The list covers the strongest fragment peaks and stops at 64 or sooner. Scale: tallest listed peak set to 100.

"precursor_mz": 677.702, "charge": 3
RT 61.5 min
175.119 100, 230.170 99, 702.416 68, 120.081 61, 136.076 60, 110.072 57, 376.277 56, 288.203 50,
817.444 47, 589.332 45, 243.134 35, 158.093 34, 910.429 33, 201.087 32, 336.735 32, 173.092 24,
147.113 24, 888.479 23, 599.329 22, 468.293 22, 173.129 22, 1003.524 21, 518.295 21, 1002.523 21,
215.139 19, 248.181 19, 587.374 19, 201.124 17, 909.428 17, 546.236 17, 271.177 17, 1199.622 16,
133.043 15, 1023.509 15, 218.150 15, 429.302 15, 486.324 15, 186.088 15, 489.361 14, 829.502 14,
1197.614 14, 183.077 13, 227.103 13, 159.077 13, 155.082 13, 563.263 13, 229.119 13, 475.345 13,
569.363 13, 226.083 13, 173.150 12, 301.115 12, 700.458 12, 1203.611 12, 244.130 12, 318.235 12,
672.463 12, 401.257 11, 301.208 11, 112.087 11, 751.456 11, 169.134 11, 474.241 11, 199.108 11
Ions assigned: 175.119 y1 +R, 288.203 y2 +L, 518.295 y4 +TE, 589.332 y5 +A, 702.416 y6 +L, 817.444 y7 +D, 888.479 y8 +A, 1002.523 y9 +N, 429.302 b2 +AK(tmt), 486.324 b3 +G, 587.374 b4 +T, 700.458 b5 +L, 829.502 b6 +E, 158.093 y1-17, 271.177 y2-17, 569.363 b4-18, 672.463 a5, 301.115 internal NAD, 112.087 imm. R-17, 230.170 cleaved tag, 1003.524 y9+i
Shortlist: {"AK(tmt)GTLEAENADLATELR": "99%"}
Modifications: a TMT 6/10/11-plex tag on K2 | Calculated monoisotopic mass: 2030.0847 Da | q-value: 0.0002 | Precursor neutral mass: 2030.084 Da | Order not shown by the fragments: A1-K2, A7-E8, T14-E15

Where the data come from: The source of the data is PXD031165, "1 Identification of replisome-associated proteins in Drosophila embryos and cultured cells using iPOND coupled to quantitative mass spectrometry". Species of origin: Drosophila melanogaster. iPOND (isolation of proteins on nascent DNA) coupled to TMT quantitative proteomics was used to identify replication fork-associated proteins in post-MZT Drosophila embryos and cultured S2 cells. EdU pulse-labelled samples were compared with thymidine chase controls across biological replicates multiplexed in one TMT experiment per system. Conditions of this sample: extract: iPOND streptavidin pull-down of EdU-labelled nascent chromatin; multiplexed conditions: EdU pulse and thymidine chase replicates. The proteins were cleaved with trypsin. Fragmentation = HCD.